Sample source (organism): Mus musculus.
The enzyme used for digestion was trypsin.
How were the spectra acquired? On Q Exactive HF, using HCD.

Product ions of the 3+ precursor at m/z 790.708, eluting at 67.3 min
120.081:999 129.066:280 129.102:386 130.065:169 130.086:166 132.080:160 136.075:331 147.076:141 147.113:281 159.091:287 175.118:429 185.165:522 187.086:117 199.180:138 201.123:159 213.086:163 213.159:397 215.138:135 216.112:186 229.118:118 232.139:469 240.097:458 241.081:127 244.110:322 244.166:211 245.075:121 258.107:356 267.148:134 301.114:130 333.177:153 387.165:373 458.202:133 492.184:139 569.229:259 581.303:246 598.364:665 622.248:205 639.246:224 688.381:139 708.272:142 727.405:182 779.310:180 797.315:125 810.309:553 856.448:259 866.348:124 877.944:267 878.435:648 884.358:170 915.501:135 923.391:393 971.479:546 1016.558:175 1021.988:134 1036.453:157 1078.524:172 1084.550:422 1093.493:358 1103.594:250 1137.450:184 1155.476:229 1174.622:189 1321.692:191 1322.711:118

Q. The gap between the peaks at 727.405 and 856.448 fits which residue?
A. Gap 129.043: glutamate (E), residue mass 129.043.

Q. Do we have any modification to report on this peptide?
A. Modified: yes (cyclisation to pyroglutamate on the N-terminus).

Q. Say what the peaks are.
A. y1 = 175.118, y5 = 598.364, y6 = 727.405, y7 = 856.448, y8 = 971.479, y9 = 1084.550, b4 = 492.184, b5 = 639.246, b7 = 797.315, b8 = 884.358, b6-H2O = 708.272, b7-H2O = 779.310, b8-H2O = 866.348, b11-H2O = 1155.476, imm F = 120.081

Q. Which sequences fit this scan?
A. [-17.0265]-QHQDFSASSTTILDEEPIVNR [secure]
Further peaks fit a co-eluting peptide: GWDQGLLGMC[+57.0215]EGEK/2 at m/z 790.34, with y1 = 147.113, y3 = 333.177, y5 = 622.248, y7 = 810.309, y8 = 923.391, y10 = 1093.493